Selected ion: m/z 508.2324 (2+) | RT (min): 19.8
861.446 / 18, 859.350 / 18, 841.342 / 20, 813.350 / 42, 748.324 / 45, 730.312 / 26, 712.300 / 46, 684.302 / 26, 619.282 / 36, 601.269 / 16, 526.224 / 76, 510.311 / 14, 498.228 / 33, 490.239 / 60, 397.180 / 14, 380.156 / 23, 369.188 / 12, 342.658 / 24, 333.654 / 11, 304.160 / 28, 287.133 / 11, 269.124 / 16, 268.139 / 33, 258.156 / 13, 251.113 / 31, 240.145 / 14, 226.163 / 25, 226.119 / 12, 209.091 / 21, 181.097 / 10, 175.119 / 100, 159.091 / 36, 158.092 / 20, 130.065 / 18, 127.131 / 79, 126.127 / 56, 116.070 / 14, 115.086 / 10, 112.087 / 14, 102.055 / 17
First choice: (pyro)-QREEWER
Certainty: 99%
Modified residues: cyclisation to pyroglutamate on the N-terminus
Chemical formula: C43H62N14O15
Monoisotopic mass: 1014.4519 Da
Error: -1.6 ppm
Share of listed intensity explained: 66%
Protein: Small ribosomal subunit protein bS1 (rpsA, A0AA45L4V4)
Residues: 418-424
Protein's organism: Actinosynnema pretiosum
Precursor neutral mass: 1014.450 Da
Residues the ladder does not order: Q1-R2
Identified fragments:
102.055,imm(E)
112.087,imm(R-NH3)
158.092,y1-NH3
159.091,imm(W)
175.119,y1
240.145,a2
251.113,b2-NH3
268.139,b2
287.133,y2-NH3
304.160,y2
369.188,a3
380.156,b3-NH3
397.180,b3
490.239,y3
498.228,a4
526.224,b4
601.269,y4-H2O
619.282,y4
712.300,b5
730.312,y5-H2O
748.324,y5
813.350,a6
841.342,b6

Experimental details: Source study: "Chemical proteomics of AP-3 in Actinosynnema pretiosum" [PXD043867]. The sample was prepared from Actinosynnema pretiosum. Experimental condition: strain: ATCC 31280; material: mycelium cell lysate; genotype: wild type; extract: photoaffinity probe pull-down, streptavidin enrichment; tmt mix: dead-YNE control probe (126) and QG-YNE AP-3 probe (127). Cleavage enzyme: trypsin. Instrument used: Orbitrap Fusion Lumos. Fragmentation used: HCD.